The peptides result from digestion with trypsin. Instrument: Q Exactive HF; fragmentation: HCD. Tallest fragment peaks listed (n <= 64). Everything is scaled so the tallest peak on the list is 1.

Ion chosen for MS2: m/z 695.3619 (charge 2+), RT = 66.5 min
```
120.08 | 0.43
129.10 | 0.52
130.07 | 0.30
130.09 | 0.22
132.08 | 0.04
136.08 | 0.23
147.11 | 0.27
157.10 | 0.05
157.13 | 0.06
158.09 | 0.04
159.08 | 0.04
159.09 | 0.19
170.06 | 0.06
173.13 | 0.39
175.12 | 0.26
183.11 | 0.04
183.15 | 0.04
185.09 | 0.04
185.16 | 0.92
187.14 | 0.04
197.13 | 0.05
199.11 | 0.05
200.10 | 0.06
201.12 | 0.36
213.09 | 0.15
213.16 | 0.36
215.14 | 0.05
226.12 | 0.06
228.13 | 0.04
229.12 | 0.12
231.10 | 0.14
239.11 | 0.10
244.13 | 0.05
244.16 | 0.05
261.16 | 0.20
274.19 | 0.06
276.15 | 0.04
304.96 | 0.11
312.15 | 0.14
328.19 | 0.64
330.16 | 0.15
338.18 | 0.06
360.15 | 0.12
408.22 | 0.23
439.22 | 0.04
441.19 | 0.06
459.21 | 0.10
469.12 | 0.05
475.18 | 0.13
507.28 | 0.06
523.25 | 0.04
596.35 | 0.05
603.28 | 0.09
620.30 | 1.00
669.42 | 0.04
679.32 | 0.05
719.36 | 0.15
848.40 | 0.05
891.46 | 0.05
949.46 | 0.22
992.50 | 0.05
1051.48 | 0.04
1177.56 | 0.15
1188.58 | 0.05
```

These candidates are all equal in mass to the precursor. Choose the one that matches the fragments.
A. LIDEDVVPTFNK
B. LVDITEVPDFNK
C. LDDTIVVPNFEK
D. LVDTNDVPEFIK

B, that is, LVDITEVPDFNK. The counts of b and y ions that match are 3 for A, 11 for B, 3 for C and 4 for D.

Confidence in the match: firm, 99%
Explained peaks: y1 (147.11), y2 (261.16), y3 (408.22), y4 (523.25), y5 (620.30), y6 (719.36), y7 (848.40), y8 (949.46), y10 (1177.56), b2 (213.16), b3 (328.19), y1-H2O (129.10), y1-NH3 (130.09), y2-NH3 (244.13), y5-NH3 (603.28), a2 (185.16), internal PD-CO (185.09), internal IT-CO (187.14), internal VP (197.13), internal DI-CO (201.12), internal PD (213.09), internal IT (215.14), internal DI (229.12), internal TE (231.10), internal VPD (312.15), internal DIT (330.16), internal PDF (360.15), internal EVPD (441.19), internal DITE (459.21), imm. F (120.08)